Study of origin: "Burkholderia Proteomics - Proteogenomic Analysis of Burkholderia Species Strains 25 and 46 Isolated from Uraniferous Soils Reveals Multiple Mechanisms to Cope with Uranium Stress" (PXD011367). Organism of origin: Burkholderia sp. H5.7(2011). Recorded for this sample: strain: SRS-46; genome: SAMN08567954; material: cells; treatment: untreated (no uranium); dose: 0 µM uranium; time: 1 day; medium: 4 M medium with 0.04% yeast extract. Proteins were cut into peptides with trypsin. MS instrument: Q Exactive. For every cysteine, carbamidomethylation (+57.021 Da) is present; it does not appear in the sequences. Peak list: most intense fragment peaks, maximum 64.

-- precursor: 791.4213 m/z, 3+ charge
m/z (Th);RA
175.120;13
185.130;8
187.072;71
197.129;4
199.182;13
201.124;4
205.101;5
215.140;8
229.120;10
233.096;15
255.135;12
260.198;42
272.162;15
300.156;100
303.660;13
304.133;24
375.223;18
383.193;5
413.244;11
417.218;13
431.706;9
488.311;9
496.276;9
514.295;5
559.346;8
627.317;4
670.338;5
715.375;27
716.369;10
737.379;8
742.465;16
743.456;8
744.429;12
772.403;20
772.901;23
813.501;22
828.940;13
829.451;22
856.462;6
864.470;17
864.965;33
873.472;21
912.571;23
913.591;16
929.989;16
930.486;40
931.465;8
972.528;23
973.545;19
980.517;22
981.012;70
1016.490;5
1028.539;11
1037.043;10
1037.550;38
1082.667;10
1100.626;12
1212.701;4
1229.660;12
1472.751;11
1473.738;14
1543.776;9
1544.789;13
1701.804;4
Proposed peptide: DALLTMAIANEEKVENAALDLK, probability 0.99
Mods: none; Molecular formula: C102H174N26O36S; Calculated mass: 2371.2305 Da; Share of listed intensity explained: 63%; Bonds covered: 17 of 21; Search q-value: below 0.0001; Measured neutral mass: 2371.242 Da
Labelled peaks:
internal-AL 185.130
b2 187.072
internal-LT-18 197.129
internal-VE-28 201.124
internal-TM-28 205.101
internal-LT 215.140
internal-VE 229.120
internal-TM 233.096
y2 260.198
a3 272.162
b3 300.156
internal-TMA 304.133
y3 375.223
b4 413.244
internal-LTMA 417.218
y4 488.311
b5-18 496.276
b5 514.295
y5 559.346
b6-18 627.317
b7 716.369
y7 744.429
y14(2+) 772.403
y14(2+) 13C 772.901
y15(2+) 828.940
b8 829.451
y16(2+) 864.470
y16(2+) 13C 864.965
y8 873.472
y17(2+) 929.989
y9 972.528
y18(2+) 980.517
y19-17(2+) 1028.539
y19(2+) 1037.043
y10 1100.626
y11 1229.660
y13 1472.751
y14 1543.776
y14 13C 1544.789